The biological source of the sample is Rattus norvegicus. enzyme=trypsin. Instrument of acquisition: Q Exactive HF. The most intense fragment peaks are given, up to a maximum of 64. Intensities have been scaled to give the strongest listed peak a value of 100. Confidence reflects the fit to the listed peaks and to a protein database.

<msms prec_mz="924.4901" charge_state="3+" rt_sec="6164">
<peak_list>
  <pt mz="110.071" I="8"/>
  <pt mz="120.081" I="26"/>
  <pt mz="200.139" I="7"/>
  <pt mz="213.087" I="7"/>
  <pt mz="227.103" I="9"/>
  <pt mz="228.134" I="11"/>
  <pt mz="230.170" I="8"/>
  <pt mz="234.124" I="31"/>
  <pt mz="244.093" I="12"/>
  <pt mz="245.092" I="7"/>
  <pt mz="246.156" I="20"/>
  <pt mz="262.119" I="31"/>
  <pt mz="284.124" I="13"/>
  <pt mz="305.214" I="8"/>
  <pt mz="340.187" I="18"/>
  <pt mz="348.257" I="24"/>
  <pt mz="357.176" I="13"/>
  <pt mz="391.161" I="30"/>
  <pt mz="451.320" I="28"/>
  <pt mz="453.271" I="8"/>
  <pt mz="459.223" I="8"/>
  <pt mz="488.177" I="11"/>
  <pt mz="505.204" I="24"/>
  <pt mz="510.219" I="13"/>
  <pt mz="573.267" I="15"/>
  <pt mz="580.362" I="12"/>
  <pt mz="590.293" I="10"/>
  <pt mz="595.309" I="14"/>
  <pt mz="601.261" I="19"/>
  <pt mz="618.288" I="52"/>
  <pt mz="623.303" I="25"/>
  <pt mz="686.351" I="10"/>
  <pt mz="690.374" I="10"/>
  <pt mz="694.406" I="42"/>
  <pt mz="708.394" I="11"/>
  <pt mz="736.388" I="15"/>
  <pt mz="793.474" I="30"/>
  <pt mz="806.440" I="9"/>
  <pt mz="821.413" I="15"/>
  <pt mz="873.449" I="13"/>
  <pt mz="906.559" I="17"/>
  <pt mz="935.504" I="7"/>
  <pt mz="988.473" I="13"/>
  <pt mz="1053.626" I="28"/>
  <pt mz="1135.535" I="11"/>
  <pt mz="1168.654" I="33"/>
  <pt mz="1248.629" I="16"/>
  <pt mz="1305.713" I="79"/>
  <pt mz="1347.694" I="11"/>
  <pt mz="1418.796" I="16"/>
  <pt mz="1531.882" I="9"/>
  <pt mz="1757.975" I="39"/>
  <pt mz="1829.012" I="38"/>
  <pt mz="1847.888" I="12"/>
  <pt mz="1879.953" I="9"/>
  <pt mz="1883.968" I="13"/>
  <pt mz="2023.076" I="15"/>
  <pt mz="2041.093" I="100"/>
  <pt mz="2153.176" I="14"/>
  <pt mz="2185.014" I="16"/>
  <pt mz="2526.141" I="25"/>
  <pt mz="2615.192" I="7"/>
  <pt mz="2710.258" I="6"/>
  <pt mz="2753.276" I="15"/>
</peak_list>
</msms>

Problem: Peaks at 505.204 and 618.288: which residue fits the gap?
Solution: A gap of 113.084 fits leucine or isoleucine (L/I), residue mass 113.084.

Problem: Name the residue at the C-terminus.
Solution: K, lysine.

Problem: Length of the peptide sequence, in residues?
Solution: Its length is 21 residues.

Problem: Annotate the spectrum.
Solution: 451.320 is y1, 580.362 is y2, 694.406 is y3, 793.474 is y4, 906.559 is y5, 1053.626 is y6, 1168.654 is y7, 1305.713 is y8, 1418.796 is y9, 1531.882 is y10, 1757.975 is y12, 1829.012 is y13, 2041.093 is y15, 262.119 is b2, 391.161 is b3, 505.204 is b4, 618.288 is b5, 2023.076 is y15-H2O, 245.092 is b2-NH3, 488.177 is b4-NH3, 601.261 is b5-NH3, 1847.888 is b16-H2O, 234.124 is a2, 590.293 is a5, 200.139 is internal-NL-CO, 213.087 is internal-PD, 227.103 is internal-PE, 228.134 is internal-NL, 244.093 is internal-EN, 284.124 is internal-PDA, 340.187 is internal-PEL, 357.176 is internal-ENL, 453.271 is internal-PELI, 510.219 is internal-PDAPE, 623.303 is internal-PDAPEL, 110.071 is Imm-H, 120.081 is Imm-F, 305.214 is whole tag

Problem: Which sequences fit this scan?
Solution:
1) NFENLIPDAPELIHDFLVNEK[TMTpro] (high, 99%)

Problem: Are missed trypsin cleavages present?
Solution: No site was missed.

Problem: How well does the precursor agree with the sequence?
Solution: That is an error of -0.6 ppm, since the calculated m/z is 924.4907.

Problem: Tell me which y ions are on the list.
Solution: y1, y2, y3, y4, y5, y6, y7, y8, y9, y10, y12, y13 and y15.

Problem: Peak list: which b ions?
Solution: b2, b3, b4 and b5.